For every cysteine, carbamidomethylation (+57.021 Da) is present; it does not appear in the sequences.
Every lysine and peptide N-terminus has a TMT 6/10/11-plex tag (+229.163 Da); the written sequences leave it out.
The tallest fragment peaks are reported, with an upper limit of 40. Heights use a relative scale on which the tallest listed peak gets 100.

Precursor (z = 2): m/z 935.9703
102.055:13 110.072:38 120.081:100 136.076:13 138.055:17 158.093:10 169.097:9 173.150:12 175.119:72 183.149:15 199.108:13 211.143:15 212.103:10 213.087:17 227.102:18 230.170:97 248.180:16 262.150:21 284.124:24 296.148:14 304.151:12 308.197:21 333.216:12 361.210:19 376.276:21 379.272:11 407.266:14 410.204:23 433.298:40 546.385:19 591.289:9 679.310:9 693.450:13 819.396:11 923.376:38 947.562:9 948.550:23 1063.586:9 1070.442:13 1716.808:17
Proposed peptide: MSCAEDFLSVVLN[Deamidated]R
Certainty: 75%
Could also be: another sequence or form [25%]
Neutral mass: 1869.926 Da
Assigned peaks: 102.055 [imm E] | 120.081 [imm F] | 158.093 [y1-NH3+] | 175.119 [y1+] | 230.170 [whole tag] | 333.216 [a1+] | 361.210 [b1+] | 679.310 [b4+] | 923.376 [b6+] | 948.550 [y8+] | 1063.586 [y9+] | 1070.442 [b7+]

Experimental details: The sample under study is from Canis lupus familiaris. CSF proteins (35 µg) reduced, alkylated, acetone-precipitated, trypsin-digested, TMT 10-plex labelled with pooled internal standard (131); nano-LC on 50 cm PepMap C18, 120 min gradient, Q Exactive Plus positive DDA Top8. The protein sample was treated with trypsin for digestion. Data acquired on Q Exactive Plus.